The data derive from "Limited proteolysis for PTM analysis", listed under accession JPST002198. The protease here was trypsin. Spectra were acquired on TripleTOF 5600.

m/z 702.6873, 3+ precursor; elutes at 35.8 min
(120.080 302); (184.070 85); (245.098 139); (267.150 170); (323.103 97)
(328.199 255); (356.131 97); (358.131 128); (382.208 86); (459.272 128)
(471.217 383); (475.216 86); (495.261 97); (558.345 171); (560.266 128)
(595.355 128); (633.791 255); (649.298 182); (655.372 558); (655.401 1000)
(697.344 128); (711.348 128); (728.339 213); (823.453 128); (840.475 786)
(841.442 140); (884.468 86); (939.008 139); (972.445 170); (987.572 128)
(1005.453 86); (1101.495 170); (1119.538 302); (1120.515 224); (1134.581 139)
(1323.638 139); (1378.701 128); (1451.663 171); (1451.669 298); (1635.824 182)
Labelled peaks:
459.27 → y4+
558.35 → y5+ +V
655.40 → y6+ +P
328.20 → y6++
840.48 → y8+ +GQ
1378.70 → y12+
1635.82 → y14+ +KE
939.01 → y16++ +QL
358.13 → b3+ +NDQ
471.22 → b4+ +L
972.45 → b8+
560.27 → b9++ +F
633.79 → b10++ +F
1451.66 → b12+ +GQ
823.45 → y8-NH3+
1101.50 → b9-H2O+
245.10 → int. PM(ox)
382.21 → int. GQPV
120.08 → imm(F)
Top candidate: NDQLKEPM(ox)FFGQPVNVAR
ID confidence: high
Mods: oxidation on M8; Elemental formula: C93H144N26O28S; Calculated monoisotopic mass: 2105.0364 Da